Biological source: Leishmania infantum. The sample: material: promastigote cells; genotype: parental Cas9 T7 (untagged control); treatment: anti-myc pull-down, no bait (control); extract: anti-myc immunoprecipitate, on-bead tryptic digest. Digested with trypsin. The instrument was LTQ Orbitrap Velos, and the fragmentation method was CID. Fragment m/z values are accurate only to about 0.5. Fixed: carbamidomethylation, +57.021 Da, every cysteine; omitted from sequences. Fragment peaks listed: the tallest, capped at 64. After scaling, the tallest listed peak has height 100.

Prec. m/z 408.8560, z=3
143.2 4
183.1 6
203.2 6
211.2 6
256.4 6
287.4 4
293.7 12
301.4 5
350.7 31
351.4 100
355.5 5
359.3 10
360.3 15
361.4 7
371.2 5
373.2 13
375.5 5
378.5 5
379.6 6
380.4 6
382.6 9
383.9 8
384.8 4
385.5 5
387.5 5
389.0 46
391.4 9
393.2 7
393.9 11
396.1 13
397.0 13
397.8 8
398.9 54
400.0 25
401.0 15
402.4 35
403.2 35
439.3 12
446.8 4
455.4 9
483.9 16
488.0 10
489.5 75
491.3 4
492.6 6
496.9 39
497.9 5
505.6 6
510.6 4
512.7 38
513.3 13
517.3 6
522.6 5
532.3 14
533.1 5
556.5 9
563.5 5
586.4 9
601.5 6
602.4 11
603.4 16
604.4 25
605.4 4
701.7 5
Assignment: LGHSDEFYEK
Assignment confidence: 85%
Alternative assignments: n/a
Modified residues: none
Molecular formula: C55H77N13O19
Intensity explained: 10%
Protein: 60S_ribosomal_protein_-_putative (LINF_140006400, A0A6L0WVQ8)
Location: 58-67
Residues the ladder does not order: G2-E6, Y8-K10
Annotation: 439.3 [y3], 586.4 [y4], 293.7 [y4 2+], 556.5 [y9 2+], 393.9 [b7 2+], 143.2 [a2], 403.2 [prec-H2O 3+]